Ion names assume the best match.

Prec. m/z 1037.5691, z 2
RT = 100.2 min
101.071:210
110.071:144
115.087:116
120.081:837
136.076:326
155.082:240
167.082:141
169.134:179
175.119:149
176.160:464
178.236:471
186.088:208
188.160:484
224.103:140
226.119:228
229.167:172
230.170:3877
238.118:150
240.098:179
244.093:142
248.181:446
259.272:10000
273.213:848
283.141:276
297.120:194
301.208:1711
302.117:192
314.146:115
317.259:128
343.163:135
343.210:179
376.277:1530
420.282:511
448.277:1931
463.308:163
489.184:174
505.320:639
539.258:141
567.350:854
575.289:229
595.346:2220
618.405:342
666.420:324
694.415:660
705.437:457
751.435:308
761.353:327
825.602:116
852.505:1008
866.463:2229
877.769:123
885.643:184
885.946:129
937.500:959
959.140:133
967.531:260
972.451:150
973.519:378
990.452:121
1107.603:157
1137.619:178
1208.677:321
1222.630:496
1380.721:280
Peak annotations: {"376.277": "y1+", "505.320": "y2+", "618.405": "y3+", "705.437": "y4+", "852.505": "y5+", "967.531": "y6+", "1208.677": "y9+", "1380.721": "y11+", "301.208": "b1+", "448.277": "b2+", "595.346": "b3+", "694.415": "b4+", "751.435": "b5+", "866.463": "b6+", "937.500": "b7+", "1107.603": "b9+", "1222.630": "b10+", "273.213": "a1+", "420.282": "a2+", "567.350": "a3+", "666.420": "a4+", "244.093": "internal-GDA", "343.163": "internal-VGDA", "120.081": "immonium F", "230.170": "cleaved tag"}
ID: (tmt)-AFFVGDAVADFSLEK(tmt) (99%)
Mods: a TMT 6/10/11-plex tag on the N-terminus and a TMT 6/10/11-plex tag on K15; Chemical formula: C92[13C]8H150N18[15N]2O27; Calculated monoisotopic mass: 2073.1188 Da; Precursor error: +2.3 ppm; Intensity explained: 56%; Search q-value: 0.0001; Protein match: Isochorismatase (dhbB, P45743); Neutral mass: 2073.124 Da; Residues the ladder does not order: V8-A9

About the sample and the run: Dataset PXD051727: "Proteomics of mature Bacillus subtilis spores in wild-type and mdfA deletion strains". Material from Bacillus subtilis PY79 was analysed. Sample details: strain: PY79; material: mature spores; extract: high pH reversed-phase peptide fraction; fraction: 5. The sample was digested using trypsin. For these measurements the instrument was Orbitrap Fusion.